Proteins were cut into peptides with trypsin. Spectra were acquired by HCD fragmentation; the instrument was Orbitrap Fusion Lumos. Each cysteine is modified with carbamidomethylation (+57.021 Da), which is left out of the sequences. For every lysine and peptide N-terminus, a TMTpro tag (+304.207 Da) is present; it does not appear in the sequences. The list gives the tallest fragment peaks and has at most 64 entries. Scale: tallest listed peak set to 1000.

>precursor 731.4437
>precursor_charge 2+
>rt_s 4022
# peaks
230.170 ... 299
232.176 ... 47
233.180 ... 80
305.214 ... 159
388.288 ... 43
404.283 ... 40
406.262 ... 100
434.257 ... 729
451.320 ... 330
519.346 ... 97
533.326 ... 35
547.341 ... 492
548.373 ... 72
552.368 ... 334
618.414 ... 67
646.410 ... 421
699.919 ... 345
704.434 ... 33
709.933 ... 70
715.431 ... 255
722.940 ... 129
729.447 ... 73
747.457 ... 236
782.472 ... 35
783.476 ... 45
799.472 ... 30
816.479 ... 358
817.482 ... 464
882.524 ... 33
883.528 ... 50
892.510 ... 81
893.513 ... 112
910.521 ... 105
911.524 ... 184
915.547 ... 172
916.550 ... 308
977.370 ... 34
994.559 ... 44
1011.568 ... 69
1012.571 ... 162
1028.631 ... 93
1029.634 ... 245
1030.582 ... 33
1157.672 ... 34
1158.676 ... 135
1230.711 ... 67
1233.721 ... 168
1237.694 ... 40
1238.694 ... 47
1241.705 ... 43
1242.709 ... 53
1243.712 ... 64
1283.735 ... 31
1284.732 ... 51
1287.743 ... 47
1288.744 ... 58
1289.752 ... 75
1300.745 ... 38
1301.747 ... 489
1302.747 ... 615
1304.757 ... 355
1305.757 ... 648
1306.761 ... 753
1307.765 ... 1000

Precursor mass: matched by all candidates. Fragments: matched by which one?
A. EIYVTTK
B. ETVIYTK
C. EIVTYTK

Choice C, EIVTYTK.

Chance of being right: 0.99
Matched peaks: 305.214 (tag ion) | 406.262 (a1) | 434.257 (b1) | 451.320 (y1) | 519.346 (a2) | 547.341 (b2) | 552.368 (y2) | 618.414 (a3) | 646.410 (b3) | 715.431 (y3) | 729.447 (b4-H2O) | 747.457 (b4) | 816.479 (y4) | 882.524 (a5) | 892.510 (b5-H2O) | 910.521 (b5) | 915.547 (y5) | 1011.568 (b6) | 1028.631 (y6)